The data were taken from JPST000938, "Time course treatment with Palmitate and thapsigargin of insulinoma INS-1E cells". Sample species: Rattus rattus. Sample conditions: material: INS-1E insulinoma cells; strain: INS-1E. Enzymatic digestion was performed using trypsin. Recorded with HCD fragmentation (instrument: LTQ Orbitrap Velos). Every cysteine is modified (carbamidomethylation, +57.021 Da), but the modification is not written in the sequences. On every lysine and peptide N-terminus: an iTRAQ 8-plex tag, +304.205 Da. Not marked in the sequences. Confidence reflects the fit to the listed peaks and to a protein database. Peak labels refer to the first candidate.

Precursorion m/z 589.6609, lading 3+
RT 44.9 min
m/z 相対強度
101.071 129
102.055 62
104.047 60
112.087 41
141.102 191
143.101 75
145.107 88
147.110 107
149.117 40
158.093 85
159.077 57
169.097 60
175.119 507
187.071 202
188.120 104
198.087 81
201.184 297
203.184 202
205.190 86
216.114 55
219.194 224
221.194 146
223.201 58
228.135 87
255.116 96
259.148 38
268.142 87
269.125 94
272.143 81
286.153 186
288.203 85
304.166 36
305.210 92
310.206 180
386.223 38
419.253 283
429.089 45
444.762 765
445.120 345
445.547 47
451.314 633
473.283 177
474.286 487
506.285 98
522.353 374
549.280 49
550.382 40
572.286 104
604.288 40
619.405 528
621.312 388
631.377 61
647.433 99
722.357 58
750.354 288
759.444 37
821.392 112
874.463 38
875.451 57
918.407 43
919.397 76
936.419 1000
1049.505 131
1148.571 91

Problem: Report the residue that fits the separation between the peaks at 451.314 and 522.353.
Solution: Gap of 71.039 observed, consistent with residue mass 71.037 for alanine (A).

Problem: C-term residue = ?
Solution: Lysine, K.

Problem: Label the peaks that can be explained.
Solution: 451.31 is y1 +K, 522.35 is y2 +A, 619.41 is y3 +P, 310.21 is y3^2, 419.25 is b1 +N, 506.29 is b2 +S, 621.31 is b3 +D, 750.35 is b4 +E, 821.39 is b5 +A, 936.42 is b6 +D, 1049.51 is b7 +L, 1148.57 is b8 +V, 604.29 is b3-NH3, 918.41 is b6-H2O, 919.40 is b6-NH3, 722.36 is a4, 141.10 is internal PA-CO, 159.08 is internal AD-CO, 169.10 is internal PA, 187.07 is internal AD, 102.06 is immonium E, 305.21 is intact tag

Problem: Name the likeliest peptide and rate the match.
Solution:
1. NSDEADLVPAK (prob. 99%)

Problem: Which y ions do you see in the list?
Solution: y1, y2 and y3.

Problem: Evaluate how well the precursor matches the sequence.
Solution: m/z calculated: 589.6630. Resulting error: -3.6 ppm.

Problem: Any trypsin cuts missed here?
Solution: None present.

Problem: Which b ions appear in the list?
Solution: b1, b2, b3, b4, b5, b6, b7 and b8.